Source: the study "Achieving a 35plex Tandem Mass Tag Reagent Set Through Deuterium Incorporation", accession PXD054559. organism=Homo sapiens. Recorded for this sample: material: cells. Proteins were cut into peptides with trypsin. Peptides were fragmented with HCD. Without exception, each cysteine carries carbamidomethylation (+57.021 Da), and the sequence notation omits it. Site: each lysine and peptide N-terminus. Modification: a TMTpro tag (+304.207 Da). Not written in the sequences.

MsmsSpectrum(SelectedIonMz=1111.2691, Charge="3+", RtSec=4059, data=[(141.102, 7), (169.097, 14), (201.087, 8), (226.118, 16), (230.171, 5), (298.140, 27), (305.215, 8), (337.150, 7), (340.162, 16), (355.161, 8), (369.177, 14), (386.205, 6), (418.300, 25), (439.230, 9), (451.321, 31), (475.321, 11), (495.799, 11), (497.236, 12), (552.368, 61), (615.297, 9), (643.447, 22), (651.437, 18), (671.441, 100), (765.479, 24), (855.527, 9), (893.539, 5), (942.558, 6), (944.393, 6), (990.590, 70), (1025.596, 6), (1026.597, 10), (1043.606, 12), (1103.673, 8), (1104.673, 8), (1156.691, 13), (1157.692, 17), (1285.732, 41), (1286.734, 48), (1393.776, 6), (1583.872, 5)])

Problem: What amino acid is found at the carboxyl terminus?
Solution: That is lysine (K).

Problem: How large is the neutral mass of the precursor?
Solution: Neutral mass = 3 × (m/z − 1.00728) = 3330.785 Da.

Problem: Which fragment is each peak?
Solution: 451.321: y1+ | 552.368: y2+ | 651.437: y3+ | 765.479: y4+ | 893.539: y5+ | 990.590: y6+ | 495.799: y6++ | 1103.673: y7+ | 418.300: b1+ | 475.321: b2+ | 671.441: b4+ | 855.527: b6+ | 942.558: b7+ | 1043.606: b8+ | 1156.691: b9+ | 1285.732: b10+ | 1025.596: b8-H2O+ | 643.447: a4+ | 141.102: PA-CO internal | 169.097: PA internal | 201.087: AE internal | 226.118: PQ internal | 298.140: EPA internal | 340.162: PQN internal | 369.177: PAEA internal | 439.230: PQNV internal | 497.236: PAEAQ internal | 615.297: PSSTIE internal | 305.215: intact tag | 1104.673: y7+ M+1 | 1157.692: b9+ M+1 | 1286.734: b10+ M+1

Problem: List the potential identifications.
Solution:
1) LGPVPSSTIEPAEAQSASSDLPQNVTK	very strong, 99%

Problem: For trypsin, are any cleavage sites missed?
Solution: It has none.